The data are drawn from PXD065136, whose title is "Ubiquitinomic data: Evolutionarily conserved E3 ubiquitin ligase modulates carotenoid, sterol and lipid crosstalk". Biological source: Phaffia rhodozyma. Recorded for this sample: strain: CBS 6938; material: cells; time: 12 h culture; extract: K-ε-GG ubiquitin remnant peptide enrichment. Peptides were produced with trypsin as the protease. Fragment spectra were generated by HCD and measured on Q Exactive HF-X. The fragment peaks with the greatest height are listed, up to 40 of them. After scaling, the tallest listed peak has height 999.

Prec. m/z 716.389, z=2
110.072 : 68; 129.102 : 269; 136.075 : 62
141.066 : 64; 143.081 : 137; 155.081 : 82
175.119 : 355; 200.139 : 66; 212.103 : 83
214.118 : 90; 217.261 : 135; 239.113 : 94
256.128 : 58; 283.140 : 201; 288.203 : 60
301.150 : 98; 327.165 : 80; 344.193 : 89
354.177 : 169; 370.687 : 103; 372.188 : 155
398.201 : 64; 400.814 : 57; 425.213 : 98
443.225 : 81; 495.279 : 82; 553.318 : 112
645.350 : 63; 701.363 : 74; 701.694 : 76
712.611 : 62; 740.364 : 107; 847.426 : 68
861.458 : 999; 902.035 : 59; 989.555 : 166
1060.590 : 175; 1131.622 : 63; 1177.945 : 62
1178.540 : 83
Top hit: AAASAAKPINNFTR
Probability correct: 0.99
Mods: none
Molecular formula: C62H102N20O19
Bonds covered: 7 of 13
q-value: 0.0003
Protein: Eukaryotic peptide chain release factor GTP-binding subunit (A0A0F7SH46)
Location: 247-260
Organism: Phaffia rhodozyma
Neutral mass: 1430.763 Da
Peak annotations: 861.458 y(7), 175.119 y(1), 283.140 b(4)-H2O, 1060.590 y(9), 354.177 b(5)-H2O, 989.555 y(8), 372.188 b(5), 143.081 b(2), 425.213 b(6)-H2O, 301.150 b(4), 214.118 b(3), 344.193 a(5), 495.279 y(8)++, 443.225 b(6), 200.139 int. AK, 1131.622 y(10), 645.350 y(12)++